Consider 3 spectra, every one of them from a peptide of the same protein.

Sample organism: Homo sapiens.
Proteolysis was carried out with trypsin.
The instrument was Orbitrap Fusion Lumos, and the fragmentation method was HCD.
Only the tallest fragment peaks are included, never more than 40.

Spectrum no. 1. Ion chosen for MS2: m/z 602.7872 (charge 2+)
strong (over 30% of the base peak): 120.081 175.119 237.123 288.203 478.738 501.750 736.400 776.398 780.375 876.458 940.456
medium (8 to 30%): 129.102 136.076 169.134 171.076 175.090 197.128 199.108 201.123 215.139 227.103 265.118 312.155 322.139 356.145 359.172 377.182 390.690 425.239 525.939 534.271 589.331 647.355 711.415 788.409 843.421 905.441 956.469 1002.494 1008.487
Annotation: 237.12 -> a2; 876.46 -> y8-64; 940.46 -> y8; 288.20 -> y2; 120.08 -> immonium F; 736.40 -> y6; 175.12 -> y1; 136.08 -> immonium Y; 589.33 -> y5; 322.14 -> b3; 265.12 -> b2
Best match: TYGM(ox)FSVDLR
Probability: 99%
Also possible: none

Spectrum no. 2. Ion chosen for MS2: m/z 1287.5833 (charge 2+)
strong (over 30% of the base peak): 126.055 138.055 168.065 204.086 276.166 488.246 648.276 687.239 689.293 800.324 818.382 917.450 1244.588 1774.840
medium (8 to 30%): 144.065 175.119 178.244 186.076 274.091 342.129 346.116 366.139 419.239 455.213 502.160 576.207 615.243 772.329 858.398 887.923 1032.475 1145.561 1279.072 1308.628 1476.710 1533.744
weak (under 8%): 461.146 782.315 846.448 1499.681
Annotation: 1774.84 -> y17; 276.17 -> y2; 800.32 -> b7; 818.38 -> y7; 917.45 -> y8; 488.25 -> y4; 687.24 -> PEDC(cam)GQ internal; 648.28 -> y5; 1533.74 -> y14; 1145.56 -> y10; 1032.48 -> y9; 772.33 -> a7; 887.92 -> y17^2; 342.13 -> PED internal; 1476.71 -> y13; 346.12 -> C(cam)GQ internal; 1308.63 -> y11; 175.12 -> y1; 615.24 -> b5; 1279.07 -> p-17^2; 502.16 -> PEDC(cam) internal; 455.21 -> b4; 782.32 -> b7-18; 461.15 -> DC(cam)GQ internal
Best match: LPEDC(cam)GQPGSGPAYLDVGLC(cam)PDTR
Probability: 99%
Also possible: none

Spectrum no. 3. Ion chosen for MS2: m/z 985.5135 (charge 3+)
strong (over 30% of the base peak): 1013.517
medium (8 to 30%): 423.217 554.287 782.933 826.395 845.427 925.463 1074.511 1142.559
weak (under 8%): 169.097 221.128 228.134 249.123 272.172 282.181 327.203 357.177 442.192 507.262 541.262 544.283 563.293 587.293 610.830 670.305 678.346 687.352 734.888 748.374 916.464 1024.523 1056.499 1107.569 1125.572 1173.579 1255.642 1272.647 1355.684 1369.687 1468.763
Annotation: 1013.52 -> y10; 845.43 -> y8; 423.22 -> y8^2; 1142.56 -> y11; 1074.51 -> b10; 1369.69 -> y13; 272.17 -> y2; 734.89 -> y14^2; 1173.58 -> b11; 1255.64 -> y12; 544.28 -> y5; 357.18 -> EQV internal; 507.26 -> y10^2; 1355.68 -> b13-18; 228.13 -> QV internal; 541.26 -> PSEQV internal; 748.37 -> y7; 670.31 -> PSEQVE internal; 916.46 -> y9; 249.12 -> b2; 1272.65 -> b12; 327.20 -> LVN internal; 442.19 -> PSEQ internal; 1468.76 -> y14; 221.13 -> a2; 1056.50 -> b10-18; 169.10 -> PA internal
Best match: FTPSEQVEGVVVTLVNLEPAPGFSANPR
Probability: 99%
Also possible: none

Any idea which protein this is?
Cartilage intermediate layer protein 2 (CILP2, Q8IUL8).

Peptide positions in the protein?
LPEDCGQPGSGPAYLDVGLCPDTR (396-419), TYGMFSVDLR (639-648), FTPSEQVEGVVVTLVNLEPAPGFSANPR (749-776).

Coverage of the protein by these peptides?
The covered part amounts to 62 of 1156 residues (5%).